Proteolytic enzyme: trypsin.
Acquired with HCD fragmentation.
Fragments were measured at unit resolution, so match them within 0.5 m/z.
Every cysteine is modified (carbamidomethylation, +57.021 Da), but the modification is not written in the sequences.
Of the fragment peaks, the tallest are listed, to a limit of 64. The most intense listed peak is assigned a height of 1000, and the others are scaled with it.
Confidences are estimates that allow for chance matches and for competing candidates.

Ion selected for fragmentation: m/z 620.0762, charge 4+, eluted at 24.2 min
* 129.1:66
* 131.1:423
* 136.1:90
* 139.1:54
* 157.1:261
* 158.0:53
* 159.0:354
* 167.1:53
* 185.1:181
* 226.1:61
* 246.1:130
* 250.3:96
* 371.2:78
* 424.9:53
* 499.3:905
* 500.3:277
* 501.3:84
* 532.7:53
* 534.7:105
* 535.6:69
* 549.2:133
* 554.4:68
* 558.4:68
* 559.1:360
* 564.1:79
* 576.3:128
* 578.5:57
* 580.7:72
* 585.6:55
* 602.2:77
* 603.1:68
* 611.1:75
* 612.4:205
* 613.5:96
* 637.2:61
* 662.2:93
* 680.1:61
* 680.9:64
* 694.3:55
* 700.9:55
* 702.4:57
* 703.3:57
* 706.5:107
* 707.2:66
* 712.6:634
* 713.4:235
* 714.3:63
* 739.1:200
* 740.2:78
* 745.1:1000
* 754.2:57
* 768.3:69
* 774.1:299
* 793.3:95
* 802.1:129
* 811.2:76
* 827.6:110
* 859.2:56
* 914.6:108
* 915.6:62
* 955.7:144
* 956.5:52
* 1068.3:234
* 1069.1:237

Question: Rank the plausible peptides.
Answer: SASPPQSQSKLSDSYSNTLPVRK (confidence 0.99)

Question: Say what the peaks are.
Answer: 129.1 y1-H2O, 131.1 a2, 136.1 immonium Y, 159.0 b2, 246.1 b3, 250.3 y4++, 499.3 y4, 500.3 y4 isotope, 612.4 y5, 613.5 y5 isotope, 700.9 b14++, 712.6 y19+++, 713.4 y6, 714.3 y6 isotope, 745.1 y20+++, 827.6 y7, 914.6 y8, 915.6 y8 isotope, 955.7 y17++, 1068.3 y19++

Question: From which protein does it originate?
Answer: BAR/IMD domain-containing adapter protein 2 (BAIAP2, A0A8D1ZMC7), residues 324 to 346 (other genes whose proteins hold it: 4).